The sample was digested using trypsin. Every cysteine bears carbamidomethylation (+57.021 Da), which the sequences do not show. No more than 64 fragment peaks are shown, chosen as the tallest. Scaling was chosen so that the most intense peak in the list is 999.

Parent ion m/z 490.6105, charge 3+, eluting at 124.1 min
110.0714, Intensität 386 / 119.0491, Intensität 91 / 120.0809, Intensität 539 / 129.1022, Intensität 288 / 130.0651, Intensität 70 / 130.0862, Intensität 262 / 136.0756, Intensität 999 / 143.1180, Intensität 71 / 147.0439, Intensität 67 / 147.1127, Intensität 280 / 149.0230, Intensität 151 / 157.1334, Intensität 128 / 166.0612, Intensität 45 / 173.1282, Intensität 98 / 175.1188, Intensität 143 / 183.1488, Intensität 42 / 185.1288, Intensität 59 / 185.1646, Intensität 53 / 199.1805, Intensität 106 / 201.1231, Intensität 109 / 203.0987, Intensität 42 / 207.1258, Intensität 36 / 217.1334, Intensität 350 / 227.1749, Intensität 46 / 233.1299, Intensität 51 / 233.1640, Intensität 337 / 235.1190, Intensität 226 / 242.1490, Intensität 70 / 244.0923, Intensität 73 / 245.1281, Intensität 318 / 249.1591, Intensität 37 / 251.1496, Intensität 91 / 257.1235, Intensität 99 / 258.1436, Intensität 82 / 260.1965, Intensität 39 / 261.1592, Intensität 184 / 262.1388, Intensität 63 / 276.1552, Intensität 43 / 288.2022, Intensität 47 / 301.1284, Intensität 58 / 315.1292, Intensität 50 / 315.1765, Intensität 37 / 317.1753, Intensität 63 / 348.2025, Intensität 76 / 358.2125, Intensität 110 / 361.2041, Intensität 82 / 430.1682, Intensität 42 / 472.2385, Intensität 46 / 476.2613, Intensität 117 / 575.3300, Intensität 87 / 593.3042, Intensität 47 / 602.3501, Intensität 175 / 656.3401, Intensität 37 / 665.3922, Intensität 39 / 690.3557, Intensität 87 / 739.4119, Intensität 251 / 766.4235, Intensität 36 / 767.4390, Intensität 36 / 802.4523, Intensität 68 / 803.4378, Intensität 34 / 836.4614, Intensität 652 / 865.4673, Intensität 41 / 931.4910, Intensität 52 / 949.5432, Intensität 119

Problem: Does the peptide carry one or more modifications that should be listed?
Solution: No modifications to list.

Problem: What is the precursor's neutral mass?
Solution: (m/z − 1.00728) × 3 = 1468.810 Da.

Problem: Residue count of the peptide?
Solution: It contains 12 residues.

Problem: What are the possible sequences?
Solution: YPFILPHLQVDK (secure)

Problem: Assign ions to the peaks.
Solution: {"immonium H": 110.0714, "immonium F": 120.0809, "y1-18": 129.1022, "y1-17": 130.0862, "immonium Y": 136.0756, "y1": 147.1127, "int IL-28": 199.1805, "int PH-28": 207.1258, "int PF-28": 217.1334, "int IL": 227.1749, "a2": 233.1299, "int FI-28": 233.1640, "int PH": 235.1190, "int LQ": 242.1490, "int PF": 245.1281, "int HL": 251.1496, "int FI": 261.1592, "y2": 262.1388, "int LPH": 348.2025, "int PFI": 358.2125, "y3": 361.2041, "y4-17": 472.2385, "int PHLQ": 476.2613, "int PHLQV": 575.3300, "y5": 602.3501, "int PHLQVD": 690.3557, "y6": 739.4119, "y7": 836.4614, "y8": 949.5432}

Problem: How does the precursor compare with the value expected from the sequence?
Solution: We calculate m/z 490.6099, so the error is +1.2 ppm.

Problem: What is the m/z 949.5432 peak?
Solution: For m/z 949.5432, the assignment is y8: the last 8 residues (LPHLQVDK), charge 1+.

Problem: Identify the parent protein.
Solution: Putative beta-1,4-galactosyltransferase (G4VJK6), residues 89 to 100.